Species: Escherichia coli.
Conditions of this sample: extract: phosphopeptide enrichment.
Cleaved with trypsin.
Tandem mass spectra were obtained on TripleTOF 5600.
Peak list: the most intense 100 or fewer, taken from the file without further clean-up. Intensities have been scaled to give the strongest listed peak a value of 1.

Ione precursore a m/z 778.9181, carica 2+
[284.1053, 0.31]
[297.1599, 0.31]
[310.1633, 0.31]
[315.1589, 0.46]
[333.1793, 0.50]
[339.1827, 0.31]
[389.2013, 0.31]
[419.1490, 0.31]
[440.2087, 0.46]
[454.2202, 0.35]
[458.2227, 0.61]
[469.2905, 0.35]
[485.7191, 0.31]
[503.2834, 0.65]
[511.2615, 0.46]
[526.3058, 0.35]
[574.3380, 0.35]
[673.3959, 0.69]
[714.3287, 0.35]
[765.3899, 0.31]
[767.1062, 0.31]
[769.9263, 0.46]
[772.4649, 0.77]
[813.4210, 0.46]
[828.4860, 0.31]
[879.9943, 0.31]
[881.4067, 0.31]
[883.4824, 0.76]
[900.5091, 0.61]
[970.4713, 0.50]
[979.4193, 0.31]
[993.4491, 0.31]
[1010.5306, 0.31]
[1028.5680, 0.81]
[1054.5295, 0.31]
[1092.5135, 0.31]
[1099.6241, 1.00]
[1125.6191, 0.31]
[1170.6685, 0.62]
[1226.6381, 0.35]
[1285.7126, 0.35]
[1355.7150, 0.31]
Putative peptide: GLTDAAQQVVAAVEGK
Estimated confidence: almost certain
PTMs: none; Error: +0.7 ppm; Matched intensity: 48%; Backbone bonds with an ion: 9 of 15; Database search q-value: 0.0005; Organism: Escherichia coli; Precursor neutral mass: 1555.822 Da; Residues whose order the peaks leave open: G1-D4, V10-A11, E14-K16
What each peak is:
333.1793	y_3+
503.2834	y_5+
673.3959	y_7+
772.4649	y_8+
900.5091	y_9+
1028.5680	y_10+
1099.6241	y_11+
1170.6685	y_12+
458.2227	b_5+
1125.6191	b_12+
883.4824	y_9-NH3+
440.2087	b_5-H2O+
511.2615	b_6-H2O+
769.9263	precursor-H2O++